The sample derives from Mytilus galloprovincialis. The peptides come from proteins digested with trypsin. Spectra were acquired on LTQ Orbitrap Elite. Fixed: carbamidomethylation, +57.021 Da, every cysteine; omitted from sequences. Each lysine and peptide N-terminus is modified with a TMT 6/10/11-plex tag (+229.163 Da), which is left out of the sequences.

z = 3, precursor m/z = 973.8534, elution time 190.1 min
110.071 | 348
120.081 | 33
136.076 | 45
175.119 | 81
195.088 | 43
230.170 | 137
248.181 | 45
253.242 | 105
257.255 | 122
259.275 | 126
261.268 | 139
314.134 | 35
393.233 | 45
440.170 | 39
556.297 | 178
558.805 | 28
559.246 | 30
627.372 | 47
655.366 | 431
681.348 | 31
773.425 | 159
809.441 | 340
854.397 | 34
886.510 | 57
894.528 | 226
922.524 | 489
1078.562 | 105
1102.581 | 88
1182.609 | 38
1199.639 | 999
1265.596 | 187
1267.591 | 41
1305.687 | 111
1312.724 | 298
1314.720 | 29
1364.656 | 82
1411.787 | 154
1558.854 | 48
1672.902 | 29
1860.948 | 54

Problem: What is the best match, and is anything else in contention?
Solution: YYVPGIHGMNFVLPESLGGGGVASLR
Chance of being right: 99%

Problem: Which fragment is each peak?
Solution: 110.071 immonium H | 120.081 immonium F | 136.076 immonium Y | 175.119 y1 | 195.088 internal HG | 230.170 cleaved tag | 314.134 internal PES | 393.233 b1 | 440.170 internal HGMN | 556.297 b2 | 558.805 b8(2+) | 627.372 a3 | 655.366 b3 | 681.348 b10(2+) | 773.425 y9 | 809.441 b5 | 886.510 y10 | 894.528 a6 | 922.524 b6 | 1102.581 y12 | 1199.639 y13 | 1312.724 y14 | 1411.787 y15 | 1558.854 y16 | 1672.902 y17 | 1860.948 y19